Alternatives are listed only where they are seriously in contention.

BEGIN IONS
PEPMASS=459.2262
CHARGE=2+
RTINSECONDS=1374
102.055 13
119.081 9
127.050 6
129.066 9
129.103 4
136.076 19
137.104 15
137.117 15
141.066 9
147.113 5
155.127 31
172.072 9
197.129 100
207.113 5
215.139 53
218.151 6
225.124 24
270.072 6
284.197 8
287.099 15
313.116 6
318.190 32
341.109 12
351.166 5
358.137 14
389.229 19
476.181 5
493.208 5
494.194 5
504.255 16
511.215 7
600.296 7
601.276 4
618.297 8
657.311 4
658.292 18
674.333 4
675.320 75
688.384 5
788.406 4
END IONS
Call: ELGNDAYK[Label:13C(6)15N(2)] (prob. 0.99)
Modifications: a heavy SILAC label on K8
Calculated monoisotopic mass: 916.4382 Da
Mass error: -0.3 ppm
Intensity explained: 62%
Bond coverage: 7 of 7
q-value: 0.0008
Protein: Stress-induced-phosphoprotein 1 (STIP1, P31948)
Protein positions: 230-237
Observed mass: 916.438 Da
Assignments:
y1	155.127
y2	318.190
y3	389.229
y4	504.255
y5	618.297
y6	675.320
y7	788.406
y1-H2O	137.117
y5-NH3	601.276
y6-H2O	657.311
y6-NH3	658.292
b2-H2O	225.124
b5-H2O	511.215
a1	102.055
a2	215.139
int(GN)	172.072
int(GND)	287.099
int(GNDA)	358.137
Y immonium	136.076

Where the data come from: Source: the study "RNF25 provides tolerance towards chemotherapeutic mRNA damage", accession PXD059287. Taxonomy: Homo sapiens. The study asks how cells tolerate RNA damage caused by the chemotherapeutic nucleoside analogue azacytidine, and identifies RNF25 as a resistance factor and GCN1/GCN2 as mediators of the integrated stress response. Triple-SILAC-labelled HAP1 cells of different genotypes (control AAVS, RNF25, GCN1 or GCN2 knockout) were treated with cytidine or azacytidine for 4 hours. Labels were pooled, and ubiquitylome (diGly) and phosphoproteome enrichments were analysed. Conditions of this sample: strain: HAP1; material: cells; dose: 5 µM; time: 4 hours; extract: diGly (ubiquitin remnant) peptide enrichment. The peptides come from proteins digested with trypsin. MS2 spectra: HCD, acquired on Q Exactive Plus.